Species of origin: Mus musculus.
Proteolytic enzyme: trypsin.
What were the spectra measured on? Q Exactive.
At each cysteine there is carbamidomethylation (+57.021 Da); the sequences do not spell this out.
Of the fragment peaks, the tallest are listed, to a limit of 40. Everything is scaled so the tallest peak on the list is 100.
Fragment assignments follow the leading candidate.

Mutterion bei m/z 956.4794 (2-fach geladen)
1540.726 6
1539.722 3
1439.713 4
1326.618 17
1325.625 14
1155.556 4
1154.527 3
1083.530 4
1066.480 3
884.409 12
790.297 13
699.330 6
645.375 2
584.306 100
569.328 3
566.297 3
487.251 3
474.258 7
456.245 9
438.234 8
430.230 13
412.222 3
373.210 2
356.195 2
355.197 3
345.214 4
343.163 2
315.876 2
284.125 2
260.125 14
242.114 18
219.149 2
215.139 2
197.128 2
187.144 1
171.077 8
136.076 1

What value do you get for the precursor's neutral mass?
(m/z − 1.00728) × 2 = 1910.944 Da.

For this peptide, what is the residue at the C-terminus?
K, that is, lysine.

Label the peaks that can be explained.
y4 430.230
y5 +G 487.251
y6 +P 584.306
y7 +D 699.330
y9 +GQ 884.409
y12 +AQA 1154.527
y14 +GN 1325.625
y16 +TL 1539.722
b3 +TSA 260.125
b4 +I 373.210
b5 +T 474.258
y4-H2O 412.222
y6-H2O 566.297
y11-NH3 1066.480
b2-H2O 171.077
b3-H2O 242.114
b4-H2O 355.197
b5-H2O 456.245
b6-H2O 569.328
a4 345.214
int(IT-CO) 187.144
int(IT-H2O) 197.128
int(IT) 215.139
int(PGE) 284.125
int(LGNA) 356.195
y14 isotope 1326.618

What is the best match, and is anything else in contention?
TSAITLGNAQAGQDPGPGEK
Chance of being right: 0.99
Next best: none close

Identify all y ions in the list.
y4, y5, y6, y7, y9, y12, y14 and y16.

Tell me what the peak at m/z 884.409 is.
The ion y9 accounts for m/z 884.409: the last 9 residues (GQDPGPGEK), charge 1+.

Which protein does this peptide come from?
Ras-related protein Rab-25 (Rab25, Q9WTL2), residues 187 to 206.